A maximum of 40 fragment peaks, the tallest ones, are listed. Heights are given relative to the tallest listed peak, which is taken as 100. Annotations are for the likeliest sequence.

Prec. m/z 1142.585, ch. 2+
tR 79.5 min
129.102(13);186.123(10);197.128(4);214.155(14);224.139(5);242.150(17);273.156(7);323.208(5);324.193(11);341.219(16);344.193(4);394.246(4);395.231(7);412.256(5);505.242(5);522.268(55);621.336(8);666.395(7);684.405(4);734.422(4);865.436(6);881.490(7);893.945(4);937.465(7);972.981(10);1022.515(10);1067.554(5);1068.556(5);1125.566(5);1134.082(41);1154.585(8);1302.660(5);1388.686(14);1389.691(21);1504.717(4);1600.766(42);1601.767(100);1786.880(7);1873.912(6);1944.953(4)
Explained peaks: 522.27 is y4, 621.34 is y5, 734.42 is y6, 881.49 is y7, 1067.55 is y9, 1154.59 is y10, 1388.69 is y12, 1600.77 is y14, 242.15 is b2, 341.22 is b3, 412.26 is b4, 684.41 is b7, 505.24 is y4-NH3, 224.14 is b2-H2O, 323.21 is b3-H2O, 324.19 is b3-NH3, 394.25 is b4-H2O, 395.23 is b4-NH3, 666.40 is b7-H2O, 214.16 is a2, 1134.08 is parent-NH3^2, 186.12 is int. GK, 197.13 is int. VP, 273.16 is int. SGK, 344.19 is int. ASGK, 1068.56 is y9 13C, 1389.69 is y12 13C
Potential peptides:
- QLVASGKPDSFSGEFLVPSYR | 99%
Modifications: none
Calculated monoisotopic mass: 2283.1535 Da
Bond coverage: 11 of 20
Order taken from the database: Q1-L2, S5-K7, P8-D9, S10-F11, G13-E14, P18-R21

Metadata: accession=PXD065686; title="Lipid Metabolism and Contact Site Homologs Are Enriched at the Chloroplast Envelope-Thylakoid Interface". The sample material stems from Lathyrus oleraceus. Conditions of this sample: material: chloroplast membrane fraction; extract: sucrose gradient membrane fraction, in-gel tryptic digest. Enzyme: trypsin. Which instrument? Orbitrap Eclipse.